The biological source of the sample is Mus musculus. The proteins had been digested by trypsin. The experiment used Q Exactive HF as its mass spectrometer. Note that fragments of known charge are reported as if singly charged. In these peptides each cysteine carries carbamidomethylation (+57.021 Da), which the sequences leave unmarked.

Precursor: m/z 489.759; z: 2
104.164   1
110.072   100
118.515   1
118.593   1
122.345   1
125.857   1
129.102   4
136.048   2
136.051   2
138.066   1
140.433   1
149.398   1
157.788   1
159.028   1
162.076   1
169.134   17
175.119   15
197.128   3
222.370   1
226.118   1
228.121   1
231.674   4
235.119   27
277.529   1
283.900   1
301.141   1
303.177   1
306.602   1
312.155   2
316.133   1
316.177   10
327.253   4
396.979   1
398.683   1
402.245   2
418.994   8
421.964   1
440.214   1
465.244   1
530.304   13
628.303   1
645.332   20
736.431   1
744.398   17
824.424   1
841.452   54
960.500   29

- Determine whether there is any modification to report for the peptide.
  Nope.

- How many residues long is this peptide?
  Number of residues: 8.

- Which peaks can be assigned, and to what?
  175.119 -> y1; 303.177 -> y2; 402.245 -> y3; 530.304 -> y4; 645.332 -> y5; 744.398 -> y6; 841.452 -> y7; 235.119 -> b2; 628.303 -> y5-NH3; 824.424 -> y7-NH3; 316.177 -> b3-H2O; 169.134 -> int. PV-CO; 197.128 -> int. PV; 312.155 -> int. PVD; 440.214 -> int. PVDQ; 110.072 -> imm(H)

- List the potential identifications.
  1. HPVDQVQR | 99%

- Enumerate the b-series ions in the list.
  b2.

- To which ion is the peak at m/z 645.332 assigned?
  It is y5 at m/z 645.332: the last 5 residues (DQVQR), charge 1+.

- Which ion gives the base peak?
  You are looking at imm(H) at m/z 110.072, which corresponds to the immonium ion of histidine.

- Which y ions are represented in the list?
  y1, y2, y3, y4, y5, y6 and y7.